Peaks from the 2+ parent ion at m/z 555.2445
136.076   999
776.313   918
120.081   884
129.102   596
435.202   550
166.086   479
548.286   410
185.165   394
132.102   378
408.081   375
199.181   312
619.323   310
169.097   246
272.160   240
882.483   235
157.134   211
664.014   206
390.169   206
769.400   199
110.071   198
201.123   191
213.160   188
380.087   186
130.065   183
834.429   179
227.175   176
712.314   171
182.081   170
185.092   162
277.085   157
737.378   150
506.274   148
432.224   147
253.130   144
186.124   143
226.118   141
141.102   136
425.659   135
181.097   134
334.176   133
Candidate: M(+15.99)PSESLDPAF
Posterior probability: 0.60
Alternative assignments: anything else (prob. 0.40)
Neutral mass: 1108.474 Da
Peak identities:
136.076   999 <?>
776.313   918 <b7>
120.081   884 <imm F>
129.102   596 <?>
435.202   550 <?>
166.086   479 <y1>
548.286   410 <?>
185.165   394 <?>
132.102   378 <?>
408.081   375 <?>
199.181   312 <?>
619.323   310 <?>
169.097   246 <?>
272.160   240 <?>
882.483   235 <?>
157.134   211 <?>
664.014   206 <?>
390.169   206 <?>
769.400   199 <?>
110.071   198 <?>
201.123   191 <?>
213.160   188 <?>
380.087   186 <?>
130.065   183 <?>
834.429   179 <?>
227.175   176 <?>
712.314   171 <b7-CH4SO>
182.081   170 <?>
185.092   162 <?>
277.085   157 <?>
737.378   150 <?>
506.274   148 <?>
432.224   147 <?>
253.130   144 <?>
186.124   143 <?>
226.118   141 <?>
141.102   136 <?>
425.659   135 <?>
181.097   134 <b2-CH4SO>
334.176   133 <y3>

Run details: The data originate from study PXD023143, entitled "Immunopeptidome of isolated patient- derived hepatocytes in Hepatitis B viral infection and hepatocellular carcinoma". Species of origin: Homo sapiens. Conditions of this sample: extract: HLA-I bound peptides (immunoprecipitation). The experiment did not involve protease digestion of the sample. The instrument in this experiment was Orbitrap Fusion Lumos; ions were fragmented by HCD.